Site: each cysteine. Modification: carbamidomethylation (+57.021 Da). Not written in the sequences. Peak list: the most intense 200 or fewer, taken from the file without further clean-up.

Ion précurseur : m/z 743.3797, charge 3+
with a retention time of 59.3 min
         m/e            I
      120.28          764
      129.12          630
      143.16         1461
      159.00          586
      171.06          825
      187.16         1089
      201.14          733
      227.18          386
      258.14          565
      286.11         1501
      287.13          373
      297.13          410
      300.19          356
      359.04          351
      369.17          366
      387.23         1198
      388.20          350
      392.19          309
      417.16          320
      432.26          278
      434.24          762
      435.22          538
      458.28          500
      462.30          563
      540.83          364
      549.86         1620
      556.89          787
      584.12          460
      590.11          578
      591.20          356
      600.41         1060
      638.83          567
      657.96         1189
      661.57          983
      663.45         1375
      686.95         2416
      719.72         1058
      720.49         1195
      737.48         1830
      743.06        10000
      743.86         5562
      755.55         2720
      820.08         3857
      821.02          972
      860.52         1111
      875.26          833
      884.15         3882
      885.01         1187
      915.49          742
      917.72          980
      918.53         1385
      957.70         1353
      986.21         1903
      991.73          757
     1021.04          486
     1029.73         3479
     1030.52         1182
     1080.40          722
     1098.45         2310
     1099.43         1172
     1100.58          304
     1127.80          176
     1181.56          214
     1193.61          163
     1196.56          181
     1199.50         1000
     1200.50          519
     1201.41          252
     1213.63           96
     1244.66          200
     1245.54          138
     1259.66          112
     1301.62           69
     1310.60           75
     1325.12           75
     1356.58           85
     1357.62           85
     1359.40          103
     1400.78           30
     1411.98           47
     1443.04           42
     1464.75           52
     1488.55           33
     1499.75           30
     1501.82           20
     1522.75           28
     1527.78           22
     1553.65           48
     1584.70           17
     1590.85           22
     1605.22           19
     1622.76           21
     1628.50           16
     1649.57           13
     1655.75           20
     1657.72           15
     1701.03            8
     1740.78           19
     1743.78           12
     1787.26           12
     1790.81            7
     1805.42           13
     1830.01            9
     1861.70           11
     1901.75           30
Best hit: GLSGFQEALNVTSHRVEMPR (confidence 90%)
Calculated monoisotopic mass: 2227.1168 Da
Precursor error: +0.2 ppm
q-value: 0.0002
Protein match: Traf2 and NCK-interacting protein kinase (Tnik, P83510)
Position in protein: 589-608
Taxon: Mus musculus
Neutral mass: 2227.117 Da
Peak annotations: 884.15 = y15^2+, 820.08 = y14^2+, 1029.73 = y18^2+, 755.55 = y13^2+, 686.95 = y18^3+, 986.21 = y17^2+, 737.48 = parent-H2O^3+, 549.86 = b11-H2O^2+, 143.16 = a2, 663.45 = y11^2+, 957.70 = y16^2+, 657.96 = y17^3+, 600.41 = b12-H2O^2+, 719.72 = y12^2+, 171.06 = b2, 556.89 = y9^2+, 120.28 = immonium F, 434.24 = a5, 638.83 = y16^3+, 258.14 = b3, 462.30 = b5, 297.13 = b4-H2O, 1193.61 = y10-H2O

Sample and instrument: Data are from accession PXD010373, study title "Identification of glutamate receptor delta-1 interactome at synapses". Sample organism: Mus musculus. The study maps proteins that bind the glutamate receptor delta-1 (GluD1) at developing synapses, to explain how it organises inhibitory synapses. GluD1 was immunoprecipitated from synaptic membrane fractions of postnatal day 15 mouse brains in three independent replicates, each compared with a control pull-down using total rabbit IgG. Experimental condition: strain: Swiss; material: brain synaptic membrane fraction; time: postnatal day 15; extract: immunoprecipitation, on-bead tryptic digest. The protein sample was treated with trypsin for digestion. The mass spectrometer used was Orbitrap Fusion Lumos, with HCD as the fragmentation method. MS2 resolution: low (0.5 m/z tolerance).